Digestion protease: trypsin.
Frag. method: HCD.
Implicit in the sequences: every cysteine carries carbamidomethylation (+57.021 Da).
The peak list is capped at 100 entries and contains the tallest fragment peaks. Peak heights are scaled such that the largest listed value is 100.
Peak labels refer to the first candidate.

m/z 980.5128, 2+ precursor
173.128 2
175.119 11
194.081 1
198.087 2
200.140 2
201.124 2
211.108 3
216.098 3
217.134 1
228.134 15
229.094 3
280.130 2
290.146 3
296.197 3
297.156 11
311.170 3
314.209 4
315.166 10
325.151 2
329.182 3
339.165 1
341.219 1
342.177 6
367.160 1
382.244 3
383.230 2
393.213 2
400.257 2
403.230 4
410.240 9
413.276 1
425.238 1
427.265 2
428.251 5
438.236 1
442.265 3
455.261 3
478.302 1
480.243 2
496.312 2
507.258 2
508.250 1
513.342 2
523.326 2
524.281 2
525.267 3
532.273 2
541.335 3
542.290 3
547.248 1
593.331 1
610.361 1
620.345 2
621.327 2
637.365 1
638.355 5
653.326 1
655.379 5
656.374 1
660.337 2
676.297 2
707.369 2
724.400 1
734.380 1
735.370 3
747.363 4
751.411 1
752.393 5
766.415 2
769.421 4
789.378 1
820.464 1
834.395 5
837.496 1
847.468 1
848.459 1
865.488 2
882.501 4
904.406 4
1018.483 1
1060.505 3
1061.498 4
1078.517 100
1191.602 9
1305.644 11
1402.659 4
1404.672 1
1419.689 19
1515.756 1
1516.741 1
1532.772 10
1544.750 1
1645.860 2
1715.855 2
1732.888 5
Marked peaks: 173.128 (internal SL-CO); 175.119 (y1); 198.087 (internal QS-H2O); 200.140 (a2); 201.124 (internal SL); 211.108 (b2-NH3); 216.098 (internal QS); 228.134 (b2); 229.094 (internal NN); 290.146 (y2); 296.197 (internal SLL-H2O); 297.156 (b3-H2O); 311.170 (internal QSL-H2O); 314.209 (internal SLL); 315.166 (b3); 329.182 (internal QSL); 341.219 (internal LLN); 342.177 (internal LNN); 400.257 (a4); 403.230 (y3); 410.240 (b4-H2O); 428.251 (b4); 442.265 (internal QSLL); 455.261 (internal LLNN); 513.342 (a5); 523.326 (b5-H2O); 532.273 (y4); 541.335 (b5); 547.248 (internal PFSSQ); 637.365 (b6-H2O); 638.355 (b6-NH3); 653.326 (y11++); 655.379 (b6); 660.337 (y5); 676.297 (internal PFSSQE); 747.363 (y6); 751.411 (b7-H2O); 752.393 (b7-NH3); 769.421 (b7); 834.395 (y7); 882.501 (b8); 1060.505 (y9-H2O); 1061.498 (y9-NH3); 1078.517 (y9); 1191.602 (y10); 1305.644 (y11); 1402.659 (y12-NH3); 1419.689 (y12); 1515.756 (y13-NH3); 1532.772 (y13); 1645.860 (y14); 1715.855 (y15-NH3); 1732.888 (y15)
Best hit: VQSLLNNIPFSSQEIDR
Match confidence: firm, 99%
Precursor error: +2.5 ppm; Intensity explained: 83%; Bond coverage: 14 of 16; Precursor neutral mass: 1959.011 Da